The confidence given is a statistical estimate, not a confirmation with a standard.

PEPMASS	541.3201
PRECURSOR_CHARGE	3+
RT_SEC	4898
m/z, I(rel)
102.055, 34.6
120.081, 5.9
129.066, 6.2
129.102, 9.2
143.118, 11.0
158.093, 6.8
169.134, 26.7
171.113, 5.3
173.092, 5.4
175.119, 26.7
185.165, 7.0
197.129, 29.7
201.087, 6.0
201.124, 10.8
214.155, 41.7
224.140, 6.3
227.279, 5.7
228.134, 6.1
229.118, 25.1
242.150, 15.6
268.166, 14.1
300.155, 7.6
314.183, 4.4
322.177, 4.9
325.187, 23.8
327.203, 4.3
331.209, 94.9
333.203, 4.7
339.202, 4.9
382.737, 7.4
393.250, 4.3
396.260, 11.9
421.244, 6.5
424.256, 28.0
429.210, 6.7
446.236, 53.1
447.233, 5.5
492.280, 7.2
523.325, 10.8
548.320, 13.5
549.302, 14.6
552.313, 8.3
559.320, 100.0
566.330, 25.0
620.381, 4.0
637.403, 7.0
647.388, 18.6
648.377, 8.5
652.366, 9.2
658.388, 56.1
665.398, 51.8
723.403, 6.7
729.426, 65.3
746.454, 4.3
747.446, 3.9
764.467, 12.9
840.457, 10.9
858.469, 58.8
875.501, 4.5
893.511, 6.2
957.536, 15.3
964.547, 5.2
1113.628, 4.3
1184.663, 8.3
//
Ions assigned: y1 +R = 175.119; y3 +GV = 331.209; y4 +D = 446.236; y5 +I = 559.320; y6 +V = 658.388; y7 +A = 729.426; y8 +E = 858.469; y9 +V = 957.536; y11 +GV = 1113.628; y12 +A = 1184.663; b2 +QL = 242.150; b3 +P = 339.202; b6 +VAG = 566.330; b7 +V = 665.398; b8 +V = 764.467; b9 +E = 893.511; b10 +A = 964.547; y1-NH3 = 158.093; y3-NH3 = 314.183; y4-NH3 = 429.210; y8-H2O = 840.457; b2-H2O = 224.140; b3-NH3 = 322.177; b4-NH3 = 421.244; b5-NH3 = 492.280; b6-H2O = 548.320; b6-NH3 = 549.302; b7-H2O = 647.388; b7-NH3 = 648.377; b8-H2O = 746.454; b9-H2O = 875.501; a2 = 214.155; a7 = 637.403; int AG = 129.066; int VA-CO = 143.118; int PV-CO = 169.134; int VA = 171.113; int EA-CO = 173.092; int PV = 197.129; int EA = 201.087; int VE-CO = 201.124; int VAG = 228.134; int VE = 229.118; int PVA = 268.166; int VEA = 300.155; int PVAG = 325.187; int VAGV = 327.203; int PVAGV = 424.256; int PVAGVV = 523.325; imm E = 102.055
Top candidate: QLPVAGVVEAVIDGVR
ID confidence: 90%
Other contenders: none close
PTMs: none
Chemical formula: C72H124N20O22
Calculated monoisotopic mass: 1620.9199 Da
Explained intensity: 92%
Backbone bonds with an ion: 13 of 15
Neutral mass: 1620.938 Da
Cleavage: one end was not made by the enzyme
Residues whose order the peaks leave open: Q1-L2, G14-V15

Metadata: Enzyme used for proteolysis: trypsin. Fragmentation was done with HCD.